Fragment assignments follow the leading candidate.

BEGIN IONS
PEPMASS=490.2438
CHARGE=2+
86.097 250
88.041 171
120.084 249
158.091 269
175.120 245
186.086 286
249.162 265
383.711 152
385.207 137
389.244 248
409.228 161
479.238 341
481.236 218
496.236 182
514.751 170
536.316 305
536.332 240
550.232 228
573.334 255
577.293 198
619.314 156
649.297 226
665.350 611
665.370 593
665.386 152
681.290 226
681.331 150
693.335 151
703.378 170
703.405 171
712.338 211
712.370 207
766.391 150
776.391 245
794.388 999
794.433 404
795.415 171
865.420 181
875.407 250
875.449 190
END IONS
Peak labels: 175.12 -> y1 +R; 389.24 -> y3 +TL; 536.32 -> y4 +F; 665.37 -> y5 +E; 794.39 -> y6 +E; 865.42 -> y7 +A; 186.09 -> b2 +NA; 776.39 -> y6-H2O; 158.09 -> a2; 481.24 -> prec-H2O²⁺; 86.10 -> immonium L/I; 120.08 -> immonium F
Peptide candidates:
* NAEEFTLR - near certain, 99%
Mods: none
Intensity explained: 40%
Cleavages seen: 6 of 7
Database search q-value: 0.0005
Measured neutral mass: 978.473 Da

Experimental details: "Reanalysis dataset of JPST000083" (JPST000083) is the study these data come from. Taxonomy: Homo sapiens. Conditions of this sample: strain: 414C2 induced pluripotent stem cell line; material: cells. The protein sample was treated with trypsin for digestion. These spectra were measured on TripleTOF 5600.